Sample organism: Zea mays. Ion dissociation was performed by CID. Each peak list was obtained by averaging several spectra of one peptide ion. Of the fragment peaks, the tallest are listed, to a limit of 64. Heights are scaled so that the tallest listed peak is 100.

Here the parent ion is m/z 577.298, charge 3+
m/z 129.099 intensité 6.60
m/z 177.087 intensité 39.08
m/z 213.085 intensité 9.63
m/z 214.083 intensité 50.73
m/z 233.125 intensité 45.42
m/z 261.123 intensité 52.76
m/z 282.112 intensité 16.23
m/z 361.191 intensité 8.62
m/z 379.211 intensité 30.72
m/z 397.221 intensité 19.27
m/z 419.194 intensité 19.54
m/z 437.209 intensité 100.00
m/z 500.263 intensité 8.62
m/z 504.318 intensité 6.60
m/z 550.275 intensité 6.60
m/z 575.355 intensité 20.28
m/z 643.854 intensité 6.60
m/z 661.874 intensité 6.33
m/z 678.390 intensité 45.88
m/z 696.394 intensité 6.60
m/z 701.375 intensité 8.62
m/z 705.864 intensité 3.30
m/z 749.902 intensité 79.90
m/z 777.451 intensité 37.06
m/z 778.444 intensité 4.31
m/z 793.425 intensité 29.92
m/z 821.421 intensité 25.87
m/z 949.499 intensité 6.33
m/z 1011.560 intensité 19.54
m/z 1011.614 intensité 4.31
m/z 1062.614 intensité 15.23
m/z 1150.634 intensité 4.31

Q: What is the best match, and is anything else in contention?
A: GSSPDFKAYVKIPYSA
Reliability: secure
Runners-up: none close

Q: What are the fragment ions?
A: 437.209 y(4) | 749.902 y(13)^2 | 261.123 int PY | 214.083 b(3)-H2O | 678.390 y(6) | 233.125 int PY-CO | 177.087 y(2) | 777.451 y(7) | 793.425 y(14)^2 | 419.194 y(4)-H2O | 1011.560 y(9) | 213.085 int PD | 500.263 y(13)^3 | 701.375 y(12)^2 | 504.318 int YVKI | 550.275 y(5) | 643.854 y(11)^2 | 778.444 y(7)+i